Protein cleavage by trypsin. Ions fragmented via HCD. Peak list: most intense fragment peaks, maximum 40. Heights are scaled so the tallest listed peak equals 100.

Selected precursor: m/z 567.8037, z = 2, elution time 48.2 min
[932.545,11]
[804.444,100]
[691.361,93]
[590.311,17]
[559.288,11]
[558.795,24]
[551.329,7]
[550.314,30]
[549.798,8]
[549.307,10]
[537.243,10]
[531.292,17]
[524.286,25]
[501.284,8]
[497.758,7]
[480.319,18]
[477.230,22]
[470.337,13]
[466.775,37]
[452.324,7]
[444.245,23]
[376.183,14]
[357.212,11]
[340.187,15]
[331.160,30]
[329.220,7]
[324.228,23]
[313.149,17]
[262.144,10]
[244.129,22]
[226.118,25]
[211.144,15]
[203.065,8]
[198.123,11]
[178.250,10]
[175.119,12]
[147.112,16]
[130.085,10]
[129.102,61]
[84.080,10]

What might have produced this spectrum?
SN[+0.9840]KITITNDK - firm, 99%

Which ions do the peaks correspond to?
immonium K-NH3 (84.080); y1-H2O (129.102); y1-NH3 (130.085); y1 (147.112); b2 (203.065); y2-H2O (244.129); y2 (262.144); b3-H2O (313.149); b3 (331.160); internal N[+0.9840]KI (357.212); y3 (376.183); b4 (444.245); y8++ (466.775); y4 (477.230); y9++ (524.286); precursor-H2O++ (558.795); precursor-NH3++ (559.288); y5 (590.311); y6 (691.361); y7 (804.444); y8 (932.545)

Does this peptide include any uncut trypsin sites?
1 altogether: after K3.